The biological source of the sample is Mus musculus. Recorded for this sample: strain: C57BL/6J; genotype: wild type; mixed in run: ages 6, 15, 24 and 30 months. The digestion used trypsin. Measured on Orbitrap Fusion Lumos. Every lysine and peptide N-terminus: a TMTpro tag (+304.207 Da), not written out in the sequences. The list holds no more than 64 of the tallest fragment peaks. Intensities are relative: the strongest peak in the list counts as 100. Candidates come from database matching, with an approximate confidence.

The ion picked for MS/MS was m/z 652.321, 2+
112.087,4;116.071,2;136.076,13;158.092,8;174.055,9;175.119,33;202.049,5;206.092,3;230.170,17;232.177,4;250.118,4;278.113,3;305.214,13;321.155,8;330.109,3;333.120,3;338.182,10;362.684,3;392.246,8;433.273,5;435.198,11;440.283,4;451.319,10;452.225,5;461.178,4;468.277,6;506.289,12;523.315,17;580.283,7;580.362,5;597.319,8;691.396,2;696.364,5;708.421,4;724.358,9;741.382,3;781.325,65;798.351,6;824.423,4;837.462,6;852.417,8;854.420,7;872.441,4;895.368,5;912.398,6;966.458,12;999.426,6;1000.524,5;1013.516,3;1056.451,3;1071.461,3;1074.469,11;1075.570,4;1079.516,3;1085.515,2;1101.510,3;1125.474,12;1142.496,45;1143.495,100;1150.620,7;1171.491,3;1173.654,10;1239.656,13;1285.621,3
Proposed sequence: SNW[Dioxidation]QNYR
Reliability: 90%
Other contenders: -
Modifications: dioxidation on W3 | Intensity explained: 41% | Backbone bonds with an ion: 6 of 6 | Protein: Thyroid hormone receptor-associated protein 3 (Thrap3, Q569Z6) | Protein's organism: Mus musculus
Marked peaks:
- 112.087: immonium R-NH3
- 136.076: immonium Y
- 158.092: y1-NH3
- 175.119: y1
- 305.214: cleaved tag
- 321.155: y2-NH3
- 338.182: y2
- 392.246: b1
- 435.198: y3-NH3
- 452.225: y3
- 461.178: int. NW[Dioxidation]Q
- 506.289: b2
- 580.283: y4
- 696.364: a3
- 724.358: b3
- 781.325: y5-NH3
- 798.351: y5
- 824.423: a4
- 852.417: b4
- 895.368: y6-NH3
- 912.398: y6
- 966.458: b5